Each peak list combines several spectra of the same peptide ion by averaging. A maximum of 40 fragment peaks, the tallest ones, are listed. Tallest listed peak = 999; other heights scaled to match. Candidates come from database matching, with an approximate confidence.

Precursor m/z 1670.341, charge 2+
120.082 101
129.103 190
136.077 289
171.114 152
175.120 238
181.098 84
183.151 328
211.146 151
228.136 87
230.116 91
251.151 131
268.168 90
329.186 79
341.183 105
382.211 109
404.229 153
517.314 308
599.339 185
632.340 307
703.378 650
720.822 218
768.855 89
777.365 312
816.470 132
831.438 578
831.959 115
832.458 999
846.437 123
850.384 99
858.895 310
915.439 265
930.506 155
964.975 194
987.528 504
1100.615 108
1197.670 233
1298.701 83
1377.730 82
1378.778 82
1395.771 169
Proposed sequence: M(+15.99)KQHQSADNSQGQLYIVPTPIGNLADITQR (prob. 85%)
Molecular formula: C142H231N43O48S
Monoisotopic mass: 3338.6677 Da
Cleavages seen: 11 of 29
Source protein: Ribosomal RNA small subunit methyltransferase I (rsmI, P67087)
Position in protein: 1-30
What each peak is:
136.077: imm. Y
171.114: internal IG
175.120: y1
183.151: internal PI-CO
211.146: internal PI
228.136: internal NL
230.116: internal TQ
268.168: internal PIG
382.211: internal PIGN
404.229: y3
517.314: y4
632.340: y5
703.378: y6
816.470: y7
930.506: y8
987.528: y9
1100.615: y10
1197.670: y11
1395.771: y13

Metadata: Sample from Escherichia coli. Fragmentation was carried out by HCD.